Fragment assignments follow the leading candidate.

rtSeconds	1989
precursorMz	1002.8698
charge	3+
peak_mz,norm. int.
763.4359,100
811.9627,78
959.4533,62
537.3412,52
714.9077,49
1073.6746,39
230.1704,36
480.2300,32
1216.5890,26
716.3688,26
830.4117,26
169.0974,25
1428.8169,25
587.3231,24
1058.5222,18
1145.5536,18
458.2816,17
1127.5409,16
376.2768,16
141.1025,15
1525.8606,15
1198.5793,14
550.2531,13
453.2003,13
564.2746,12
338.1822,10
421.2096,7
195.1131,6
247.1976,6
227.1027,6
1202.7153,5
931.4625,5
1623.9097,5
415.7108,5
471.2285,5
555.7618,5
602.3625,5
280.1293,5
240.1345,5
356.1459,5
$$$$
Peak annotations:
- int. AP-CO, 141.1025
- int. AP, 169.0974
- int. PP, 195.1131
- int. PE, 227.1027
- intact tag, 230.1704
- int. APA, 240.1345
- int. PEE, 356.1459
- y(1), 376.2768
- b(4)^2+, 415.7108
- int. PPPE, 421.2096
- int. PPEE, 453.2003
- b(1), 458.2816
- b(5)-H2O^2+, 471.2285
- b(5)^2+, 480.2300
- y(5)^2+, 537.3412
- int. PPPEE, 550.2531
- b(7)-H2O^2+, 564.2746
- b(2), 587.3231
- y(8)^2+, 714.9077
- b(3), 716.3688
- y(9)^2+, 763.4359
- y(10)^2+, 811.9627
- b(4), 830.4117
- a(5), 931.4625
- b(5), 959.4533
- b(6), 1058.5222
- y(5), 1073.6746
- b(7)-H2O, 1127.5409
- b(7), 1145.5536
- b(8)-H2O, 1198.5793
- y(6), 1202.7153
- b(8), 1216.5890
- y(8), 1428.8169
- y(9), 1525.8606
Top hit: [TMT6plex]-K[Succinyl]EENEVSAPAPPPEEPNK[TMT6plex]EK[TMT6plex], 90%
Mods: a TMT 6/10/11-plex tag on the N-terminus, succinylation on K1, a TMT 6/10/11-plex tag on K18 and a TMT 6/10/11-plex tag on K20
Elemental formula: C123[13C]12H215N28[15N]3O45
Monoisotopic mass: 3005.5802 Da
Precursor mass error: +2.5 ppm
Explained intensity: 96%
Bonds covered: 14 of 19
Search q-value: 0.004
Protein's organism: Mus musculus
Residues whose order the peaks leave open: P9-A10, P13-E14, P16-E19

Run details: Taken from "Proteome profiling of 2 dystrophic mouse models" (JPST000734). Sample organism: Mus musculus. Sample conditions: strain: C57BL/6 background; material: tibialis anterior muscle; health: mixed: healthy and Duchenne muscular dystrophy models; multiplexed genotypes: wild type, mdx, mdx52 (3 mice each); fraction: IEF fraction 27. Enzymatic digestion was performed using trypsin. Fragmentation was carried out by HCD, with Q Exactive as the instrument.